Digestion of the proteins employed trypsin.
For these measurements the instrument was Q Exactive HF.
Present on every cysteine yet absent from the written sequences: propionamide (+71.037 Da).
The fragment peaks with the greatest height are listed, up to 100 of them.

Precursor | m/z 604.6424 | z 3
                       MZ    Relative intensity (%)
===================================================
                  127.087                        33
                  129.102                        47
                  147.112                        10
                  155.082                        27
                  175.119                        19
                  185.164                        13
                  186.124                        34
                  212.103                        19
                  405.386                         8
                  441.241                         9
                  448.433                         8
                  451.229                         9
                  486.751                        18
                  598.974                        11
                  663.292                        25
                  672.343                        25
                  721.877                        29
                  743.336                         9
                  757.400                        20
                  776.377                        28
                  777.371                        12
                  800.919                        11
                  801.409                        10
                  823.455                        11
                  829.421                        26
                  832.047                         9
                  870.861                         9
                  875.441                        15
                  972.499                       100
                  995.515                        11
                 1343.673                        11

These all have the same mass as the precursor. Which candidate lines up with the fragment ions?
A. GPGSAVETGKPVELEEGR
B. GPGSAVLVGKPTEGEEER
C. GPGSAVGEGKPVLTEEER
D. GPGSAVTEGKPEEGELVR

Answer: C
Matched b and y ions stand at 9 for A, 9 for B, 14 for C and 9 for D.

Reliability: confident
Fragment ions: 972.499 is y8 | 186.124 is internal GK | 127.087 is a2 | 721.877 is y13^2 | 776.377 is y6 | 155.082 is b2 | 829.421 is y16^2 | 663.292 is y5 | 672.343 is y12^2 | 757.400 is y14^2 | 175.119 is y1 | 212.103 is b3 | 486.751 is y8^2 | 875.441 is y7 | 800.919 is y15^2 | 1343.673 is y12 | 598.974 is prec-17^3 | 451.229 is b6-18